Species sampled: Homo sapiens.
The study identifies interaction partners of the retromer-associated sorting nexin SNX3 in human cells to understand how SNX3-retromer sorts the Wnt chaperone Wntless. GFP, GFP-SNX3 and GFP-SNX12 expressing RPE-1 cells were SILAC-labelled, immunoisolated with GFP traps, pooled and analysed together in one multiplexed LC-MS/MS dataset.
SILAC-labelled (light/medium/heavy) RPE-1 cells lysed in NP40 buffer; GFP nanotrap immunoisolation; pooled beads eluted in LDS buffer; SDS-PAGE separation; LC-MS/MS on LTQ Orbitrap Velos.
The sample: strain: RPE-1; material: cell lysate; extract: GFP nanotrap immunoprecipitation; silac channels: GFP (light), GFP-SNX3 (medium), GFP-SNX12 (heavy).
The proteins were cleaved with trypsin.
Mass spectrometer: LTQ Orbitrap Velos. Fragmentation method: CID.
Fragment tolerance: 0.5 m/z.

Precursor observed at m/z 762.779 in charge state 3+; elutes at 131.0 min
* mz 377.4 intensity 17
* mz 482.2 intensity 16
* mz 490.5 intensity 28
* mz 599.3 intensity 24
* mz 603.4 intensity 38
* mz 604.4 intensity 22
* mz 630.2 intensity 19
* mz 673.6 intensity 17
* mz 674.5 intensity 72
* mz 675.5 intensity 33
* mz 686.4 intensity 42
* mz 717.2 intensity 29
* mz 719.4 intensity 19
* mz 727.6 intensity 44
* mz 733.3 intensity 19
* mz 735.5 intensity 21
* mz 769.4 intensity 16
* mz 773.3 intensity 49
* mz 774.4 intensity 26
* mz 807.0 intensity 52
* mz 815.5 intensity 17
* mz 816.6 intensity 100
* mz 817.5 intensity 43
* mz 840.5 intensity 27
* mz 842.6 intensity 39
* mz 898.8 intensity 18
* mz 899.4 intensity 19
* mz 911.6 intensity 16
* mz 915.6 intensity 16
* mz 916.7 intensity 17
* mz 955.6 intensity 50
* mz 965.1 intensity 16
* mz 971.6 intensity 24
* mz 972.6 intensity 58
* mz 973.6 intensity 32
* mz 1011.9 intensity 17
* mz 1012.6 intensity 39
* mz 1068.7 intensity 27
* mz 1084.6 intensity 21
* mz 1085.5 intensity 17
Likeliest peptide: AASQSTQVPTITEGVAAALLLLK[Label:2H(4)] (prob. 99%)
Mods: a SILAC label on K23; Monoisotopic mass: 2285.3144 Da; Matched intensity: 67%; Bond coverage: 12 of 22; Observed mass: 2285.315 Da
Peak labels:
* mz 377.4 intensity 17 y(3)
* mz 482.2 intensity 16 none
* mz 490.5 intensity 28 y(4)
* mz 599.3 intensity 24 none
* mz 603.4 intensity 38 y(5)
* mz 604.4 intensity 22 none
* mz 630.2 intensity 19 none
* mz 673.6 intensity 17 none
* mz 674.5 intensity 72 y(6)
* mz 675.5 intensity 33 y(6) iso1
* mz 686.4 intensity 42 b(14)^2+
* mz 717.2 intensity 29 none
* mz 719.4 intensity 19 none
* mz 727.6 intensity 44 none
* mz 733.3 intensity 19 none
* mz 735.5 intensity 21 none
* mz 769.4 intensity 16 none
* mz 773.3 intensity 49 b(8)
* mz 774.4 intensity 26 b(8) iso1
* mz 807.0 intensity 52 y(16)^2+ or b(17)^2+
* mz 815.5 intensity 17 none
* mz 816.6 intensity 100 y(8)
* mz 817.5 intensity 43 y(8) iso1
* mz 840.5 intensity 27 none
* mz 842.6 intensity 39 b(18)^2+
* mz 898.8 intensity 18 none
* mz 899.4 intensity 19 b(19)^2+
* mz 911.6 intensity 16 none
* mz 915.6 intensity 16 y(9)
* mz 916.7 intensity 17 none
* mz 955.6 intensity 50 b(20)^2+
* mz 965.1 intensity 16 y(19)^2+
* mz 971.6 intensity 24 b(10)
* mz 972.6 intensity 58 y(10)
* mz 973.6 intensity 32 y(10) iso1
* mz 1011.9 intensity 17 none
* mz 1012.6 intensity 39 none
* mz 1068.7 intensity 27 b(22)^2+
* mz 1084.6 intensity 21 b(11)
* mz 1085.5 intensity 17 b(11) iso1